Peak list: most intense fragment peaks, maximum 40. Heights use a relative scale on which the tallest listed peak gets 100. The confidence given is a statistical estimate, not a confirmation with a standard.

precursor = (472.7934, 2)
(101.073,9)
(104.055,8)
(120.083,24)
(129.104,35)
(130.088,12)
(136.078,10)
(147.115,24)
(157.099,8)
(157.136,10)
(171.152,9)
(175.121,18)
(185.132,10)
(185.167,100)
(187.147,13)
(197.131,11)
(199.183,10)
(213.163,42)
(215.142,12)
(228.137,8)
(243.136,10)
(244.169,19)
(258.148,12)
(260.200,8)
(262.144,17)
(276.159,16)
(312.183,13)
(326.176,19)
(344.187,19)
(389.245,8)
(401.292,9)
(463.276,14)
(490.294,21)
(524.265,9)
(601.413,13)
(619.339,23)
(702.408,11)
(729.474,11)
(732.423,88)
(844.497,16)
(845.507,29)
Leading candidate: VLLETIEK (99%)
Modified residues: none
Elemental formula: C43H77N9O14
Calculated monoisotopic mass: 943.5590 Da
Precursor mass error: +14.0 ppm
Explained intensity: 65%
Cleavages seen: 7 of 7
Observed mass: 943.572 Da
Order not fixed by the main ion series: none
Fragment ions: 129.104: y1-H2O | 130.088: y1-NH3 | 147.115: y1 | 185.167: a2 | 187.147: int. TI-CO | 197.131: int. TI-H2O | 213.163: b2 | 215.142: int. TI | 243.136: int. LE | 258.148: y2-H2O | 276.159: y2 | 326.176: int. LET-H2O | 344.187: int. LET | 389.245: y3 | 490.294: y4 | 619.339: y5 | 732.423: y6 | 845.507: y7

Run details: Proteolytic enzyme: trypsin. MS2 spectra: HCD, acquired on Q Exactive HF-X.